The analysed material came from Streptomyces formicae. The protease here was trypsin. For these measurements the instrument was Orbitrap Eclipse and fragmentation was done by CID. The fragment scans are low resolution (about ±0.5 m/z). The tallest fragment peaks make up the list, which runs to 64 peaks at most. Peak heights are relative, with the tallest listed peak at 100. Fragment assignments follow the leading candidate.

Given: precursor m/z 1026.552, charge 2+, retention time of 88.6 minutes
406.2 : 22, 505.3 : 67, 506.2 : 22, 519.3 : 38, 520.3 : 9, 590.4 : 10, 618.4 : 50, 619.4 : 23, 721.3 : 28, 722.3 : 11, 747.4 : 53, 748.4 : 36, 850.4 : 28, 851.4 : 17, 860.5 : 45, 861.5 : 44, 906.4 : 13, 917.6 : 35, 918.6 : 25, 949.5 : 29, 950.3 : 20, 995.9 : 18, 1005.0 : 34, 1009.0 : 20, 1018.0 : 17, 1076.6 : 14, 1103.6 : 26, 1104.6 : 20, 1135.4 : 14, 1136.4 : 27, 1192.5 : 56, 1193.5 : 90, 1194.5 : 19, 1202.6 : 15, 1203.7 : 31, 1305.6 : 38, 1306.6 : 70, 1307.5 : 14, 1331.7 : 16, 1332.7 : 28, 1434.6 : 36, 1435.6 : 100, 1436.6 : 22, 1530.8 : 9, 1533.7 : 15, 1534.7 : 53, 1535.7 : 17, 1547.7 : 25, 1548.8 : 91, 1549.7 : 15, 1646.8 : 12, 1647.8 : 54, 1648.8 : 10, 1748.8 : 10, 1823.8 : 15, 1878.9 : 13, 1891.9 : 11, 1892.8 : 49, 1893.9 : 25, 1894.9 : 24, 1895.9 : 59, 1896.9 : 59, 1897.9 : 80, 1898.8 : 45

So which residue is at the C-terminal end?
Arginine, written R.

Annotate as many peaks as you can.
y5 505.3, y7 +TD 721.3, y8 +E 850.4, y9 +V 949.5, y10 +W 1135.4, y11 +G 1192.5, y12 +L 1305.6, y13 +E 1434.6, y14 +V 1533.7, y15 +L 1646.8, b1 +[+304.2071]-T 406.2, b2 +L 519.3, b3 +V 618.4, b4 +E 747.4, b5 +L 860.5, b6 +G 917.6, b7 +W 1103.6, b8 +V 1202.6, b9 +E 1331.7, b11 +TD 1547.7, a3 590.4, y5 isotope 506.2, b2 isotope 520.3, b3 isotope 619.4, y7 isotope 722.3, y8 isotope 851.4, b6 isotope 918.6, y9 isotope 950.3, b7 isotope 1104.6

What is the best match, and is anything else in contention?
[+304.2071]-TLVELGWVETDATGTR
Conf.: almost certain

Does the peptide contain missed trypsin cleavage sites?
The peptide contains none.

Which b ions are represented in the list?
b1, b2, b3, b4, b5, b6, b7, b8, b9 and b11.

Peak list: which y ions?
y5, y7, y8, y9, y10, y11, y12, y13, y14 and y15.

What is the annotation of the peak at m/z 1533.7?
It is y14 at m/z 1533.7: the last 14 residues (VELGWVETDATGTR), charge 1+.